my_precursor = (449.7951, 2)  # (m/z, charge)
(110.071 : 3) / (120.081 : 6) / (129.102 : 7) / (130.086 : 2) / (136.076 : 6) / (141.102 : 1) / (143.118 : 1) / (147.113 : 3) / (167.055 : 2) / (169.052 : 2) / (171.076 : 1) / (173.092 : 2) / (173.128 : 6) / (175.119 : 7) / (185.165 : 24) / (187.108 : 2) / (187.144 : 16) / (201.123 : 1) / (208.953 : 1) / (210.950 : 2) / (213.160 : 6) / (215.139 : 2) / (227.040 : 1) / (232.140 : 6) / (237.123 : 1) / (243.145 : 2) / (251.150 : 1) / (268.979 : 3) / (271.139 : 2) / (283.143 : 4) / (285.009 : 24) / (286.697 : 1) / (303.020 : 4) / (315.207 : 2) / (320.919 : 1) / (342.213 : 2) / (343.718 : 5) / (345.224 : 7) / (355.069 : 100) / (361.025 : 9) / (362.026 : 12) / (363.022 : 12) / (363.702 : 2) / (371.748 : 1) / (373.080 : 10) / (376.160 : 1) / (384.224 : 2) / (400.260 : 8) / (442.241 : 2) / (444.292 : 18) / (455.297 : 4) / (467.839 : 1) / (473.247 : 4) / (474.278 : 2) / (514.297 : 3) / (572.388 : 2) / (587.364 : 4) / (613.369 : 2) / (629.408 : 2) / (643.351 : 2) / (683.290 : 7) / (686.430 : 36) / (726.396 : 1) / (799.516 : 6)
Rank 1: VIK(gg)VLGR (almost certain, 99%)
Elemental formula: C40H75N13O10
Mass error: -0.4 ppm
Matched intensity: 30%
Fragment annotation: 175.12 y1, 232.14 y2, 345.22 y3, 444.29 y4, 686.43 y5, 343.72 y5 2+, 799.52 y6, 400.26 y6 2+, 213.16 b2, 455.30 b3, 185.17 a2

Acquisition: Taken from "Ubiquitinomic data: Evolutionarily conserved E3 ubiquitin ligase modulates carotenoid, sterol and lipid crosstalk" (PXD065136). The analysed material came from Phaffia rhodozyma. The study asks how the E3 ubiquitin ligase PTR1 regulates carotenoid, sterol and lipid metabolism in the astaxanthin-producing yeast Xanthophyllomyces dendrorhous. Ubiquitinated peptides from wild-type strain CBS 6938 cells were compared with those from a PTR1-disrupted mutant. Recorded for this sample: strain: CBS 6938; genotype: wild type; material: cells; time: 12 h culture; extract: K-ε-GG ubiquitin remnant peptide enrichment. Protease: trypsin. Measured on Q Exactive HF-X (HCD).